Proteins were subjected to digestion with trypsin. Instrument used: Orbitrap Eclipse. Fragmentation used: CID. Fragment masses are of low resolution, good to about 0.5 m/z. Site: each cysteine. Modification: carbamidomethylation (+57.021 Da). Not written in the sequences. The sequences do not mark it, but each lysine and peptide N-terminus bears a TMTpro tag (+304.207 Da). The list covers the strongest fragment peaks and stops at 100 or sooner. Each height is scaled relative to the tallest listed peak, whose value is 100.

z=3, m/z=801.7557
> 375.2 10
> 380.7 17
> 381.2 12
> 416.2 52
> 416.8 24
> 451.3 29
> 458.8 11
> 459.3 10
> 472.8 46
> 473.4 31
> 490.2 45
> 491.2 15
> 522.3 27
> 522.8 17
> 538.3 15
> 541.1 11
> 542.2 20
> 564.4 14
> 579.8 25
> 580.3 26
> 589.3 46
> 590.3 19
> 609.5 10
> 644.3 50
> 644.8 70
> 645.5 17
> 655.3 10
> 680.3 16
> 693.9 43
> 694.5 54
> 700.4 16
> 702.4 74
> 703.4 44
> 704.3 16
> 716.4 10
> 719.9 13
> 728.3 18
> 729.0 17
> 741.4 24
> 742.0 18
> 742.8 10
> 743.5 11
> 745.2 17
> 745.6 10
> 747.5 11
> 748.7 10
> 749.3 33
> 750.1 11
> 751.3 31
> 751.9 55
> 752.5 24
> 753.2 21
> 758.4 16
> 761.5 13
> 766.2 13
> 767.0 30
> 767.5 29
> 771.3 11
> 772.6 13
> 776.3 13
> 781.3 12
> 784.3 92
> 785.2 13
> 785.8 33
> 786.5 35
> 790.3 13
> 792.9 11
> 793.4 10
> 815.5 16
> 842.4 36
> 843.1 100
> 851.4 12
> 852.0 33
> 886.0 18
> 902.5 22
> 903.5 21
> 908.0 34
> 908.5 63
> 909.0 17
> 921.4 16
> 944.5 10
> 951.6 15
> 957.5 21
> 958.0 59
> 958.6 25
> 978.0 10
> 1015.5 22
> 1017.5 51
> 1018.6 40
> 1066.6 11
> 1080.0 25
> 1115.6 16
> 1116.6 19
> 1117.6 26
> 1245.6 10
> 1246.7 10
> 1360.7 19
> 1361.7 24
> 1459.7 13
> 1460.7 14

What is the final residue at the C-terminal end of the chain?
R (arginine).

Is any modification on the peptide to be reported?
No, nothing to report.

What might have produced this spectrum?
GHNFAIVDEVDSILVDEAR [confident, 99%]

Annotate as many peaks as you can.
375.2 y3 +EAR, 490.2 y4 +D, 589.3 y5 +V, 702.4 y6 +L, 815.5 y7 +I, 902.5 y8 +S, 1017.5 y9 +D, 1116.6 y10 +V, 1245.6 y11 +E, 1360.7 y12 +D, 1459.7 y13 +V, 380.7 b4^2, 416.2 b5^2 +A, 944.5 b6 +I, 472.8 b6^2, 522.3 b7^2 +V, 579.8 b8^2 +D, 644.8 b9^2 +E, 693.9 b10^2 +V, 751.3 b11^2 +D, 851.4 b13^2 +SI, 908.0 b14^2 +L, 957.5 b15^2 +V, 491.2 y4 iso1, 590.3 y5 iso1, 703.4 y6 iso1, 1018.6 y9 iso1, 1460.7 y13 iso1